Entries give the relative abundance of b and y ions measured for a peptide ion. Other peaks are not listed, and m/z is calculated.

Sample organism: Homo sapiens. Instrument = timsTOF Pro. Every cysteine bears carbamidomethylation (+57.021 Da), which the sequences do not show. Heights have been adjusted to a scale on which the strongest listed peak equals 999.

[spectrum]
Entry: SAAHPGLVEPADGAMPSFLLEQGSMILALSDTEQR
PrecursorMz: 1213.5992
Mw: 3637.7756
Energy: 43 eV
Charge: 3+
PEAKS
521.247 919 "b6+"; 533.268 767 "y4+"; 634.331 508 "b7+"; 637.312 722 "b14++"; 648.295 812 "y5+"; 735.327 428 "y6+"
848.411 642 "y7+"; 919.448 839 "y8+"; 952.493 758 "y17++"; 1032.532 544 "y9+"; 1110.044 651 "b22++"; 1118.070 714 "y20++"
1145.616 660 "y10+"; 1202.580 660 "b13+"; 1247.591 606 "b25++"; 1247.620 642 "y23++"; 1273.617 410 "b14+"; 1276.657 455 "y11+"
1304.133 776 "b26++"; 1360.675 705 "b27++"; 1404.658 544 "b15+"; 1452.735 678 "b29++"; 1453.699 865 "y27++"; 1496.251 999 "b30++"
1548.769 705 "y14+"

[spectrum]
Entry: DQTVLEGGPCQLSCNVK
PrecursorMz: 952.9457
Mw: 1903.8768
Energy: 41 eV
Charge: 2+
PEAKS
244.093 572 "b2+"; 345.140 844 "b3+"; 444.209 881 "b4+"; 557.293 836 "b5+"; 720.371 645 "y6+"; 800.378 718 "b8+"
848.429 599 "y7+"; 1105.513 844 "y9+"; 1162.534 427 "y10+"; 1219.556 536 "y11+"; 1348.598 999 "y12+"; 1461.682 245 "y13+"

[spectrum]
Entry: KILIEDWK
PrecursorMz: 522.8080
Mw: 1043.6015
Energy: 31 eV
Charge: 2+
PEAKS
333.192 999 "y2+"; 448.219 382 "y3+"; 577.262 391 "y4+"; 690.346 304 "y5+"; 712.424 356 "b6+"; 803.430 730 "y6+"
916.514 243 "y7+"